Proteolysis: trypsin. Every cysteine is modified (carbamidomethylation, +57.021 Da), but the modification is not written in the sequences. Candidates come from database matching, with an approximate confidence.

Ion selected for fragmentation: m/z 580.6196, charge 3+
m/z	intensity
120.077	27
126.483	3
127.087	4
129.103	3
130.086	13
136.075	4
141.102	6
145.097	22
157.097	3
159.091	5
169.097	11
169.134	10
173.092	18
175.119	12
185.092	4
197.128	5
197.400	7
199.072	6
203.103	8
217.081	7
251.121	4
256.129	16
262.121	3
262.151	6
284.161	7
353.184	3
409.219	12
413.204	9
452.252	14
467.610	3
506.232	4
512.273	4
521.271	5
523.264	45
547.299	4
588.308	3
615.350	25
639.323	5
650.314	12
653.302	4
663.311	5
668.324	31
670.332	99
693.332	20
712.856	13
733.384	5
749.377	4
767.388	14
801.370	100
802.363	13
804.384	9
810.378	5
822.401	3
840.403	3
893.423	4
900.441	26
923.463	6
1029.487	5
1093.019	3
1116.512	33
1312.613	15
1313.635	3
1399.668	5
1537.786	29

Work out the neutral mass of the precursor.
Evaluating 3 × (m/z − 1.00728) gives 1738.837 Da.

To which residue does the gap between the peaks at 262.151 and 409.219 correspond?
A gap of 147.068 fits phenylalanine (F), residue mass 147.068.

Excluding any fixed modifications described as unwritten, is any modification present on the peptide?
No modifications to list.

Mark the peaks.
175.119,y1+
262.151,y2+
409.219,y3+
523.264,y4+
670.332,y5+
801.370,y6+
900.441,y7+
1029.487,y8+
1116.512,y9+
1399.668,y12+
173.092,b2+
840.403,b9+
506.232,y4-NH3+
653.302,y5-NH3+
822.401,b9-H2O+
145.097,a2+
141.102,int PA-CO
157.097,int SP-CO
169.097,int PA
169.134,int PV-CO
185.092,int SP
197.128,int PV
199.072,int SE-H2O
217.081,int SE
256.129,int PAS
262.121,int FN
284.161,int SPV
353.184,int PASP
413.204,int PVSE
452.252,int PASPV
512.273,int PVSEV

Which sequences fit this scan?
#1 ATPASPVSEVMFNFSR (near certain, 99%)

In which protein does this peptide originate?
Cystathionine beta-synthase (SMACR_09602, A0A8S8ZJL7), residues 438 to 453.